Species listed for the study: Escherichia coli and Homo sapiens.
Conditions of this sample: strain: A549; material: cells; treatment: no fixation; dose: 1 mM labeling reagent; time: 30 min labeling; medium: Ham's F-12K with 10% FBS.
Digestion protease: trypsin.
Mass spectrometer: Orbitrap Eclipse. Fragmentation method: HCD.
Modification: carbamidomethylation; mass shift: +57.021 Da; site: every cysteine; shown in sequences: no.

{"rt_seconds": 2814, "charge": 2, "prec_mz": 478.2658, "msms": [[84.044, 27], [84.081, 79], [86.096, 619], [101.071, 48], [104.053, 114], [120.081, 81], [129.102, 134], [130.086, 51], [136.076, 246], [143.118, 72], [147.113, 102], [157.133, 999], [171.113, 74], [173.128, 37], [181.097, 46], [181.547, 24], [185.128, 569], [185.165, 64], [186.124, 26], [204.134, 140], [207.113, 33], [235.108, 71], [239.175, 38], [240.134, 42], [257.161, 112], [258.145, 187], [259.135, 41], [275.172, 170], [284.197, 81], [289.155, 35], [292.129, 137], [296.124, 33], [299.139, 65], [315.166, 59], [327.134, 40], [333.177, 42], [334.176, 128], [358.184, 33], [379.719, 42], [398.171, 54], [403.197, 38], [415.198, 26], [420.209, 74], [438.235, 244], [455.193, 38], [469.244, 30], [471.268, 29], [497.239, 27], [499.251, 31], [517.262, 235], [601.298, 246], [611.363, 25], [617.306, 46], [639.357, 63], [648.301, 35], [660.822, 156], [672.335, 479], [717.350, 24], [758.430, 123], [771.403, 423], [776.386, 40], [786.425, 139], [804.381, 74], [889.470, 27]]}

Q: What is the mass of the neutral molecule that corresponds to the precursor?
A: The calculation (m/z − 1.00728) × 2 returns 954.517 Da.

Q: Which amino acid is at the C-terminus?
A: Lysine, written K.

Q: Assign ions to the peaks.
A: 157.133 is a2, 86.096 is immonium L/I, 185.128 is b2, 672.335 is y5, 771.403 is y6, 136.076 is immonium Y, 601.298 is y4, 438.235 is y3, 258.145 is y2-NH3, 275.172 is y2, 292.129 is int YQ, 129.102 is y1-H2O, 334.176 is int VAY, 257.161 is y2-H2O, 147.113 is y1, 284.197 is b3, 84.081 is immonium K-NH3, 171.113 is int VA, 143.118 is int VA-CO, 235.108 is int AY, 299.139 is int YY-CO, 398.171 is int AYY, 130.086 is y1-NH3, 101.071 is immonium Q, 327.134 is int YY, 455.193 is int YYQ, 207.113 is int AY-CO, 497.239 is int VAYY, 84.044 is immonium Q-NH3

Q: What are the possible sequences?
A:
#1 ALVAYYQK [99%]
Probably co-isolated: ISNRPAFMPSEGK (3+), giving 204.134 is y2, 315.166 is b3, 333.177 is y3, 420.209 is y4, 471.268 is b4, 517.262 is y5, 639.357 is b6, 648.301 is y6, 786.425 is b7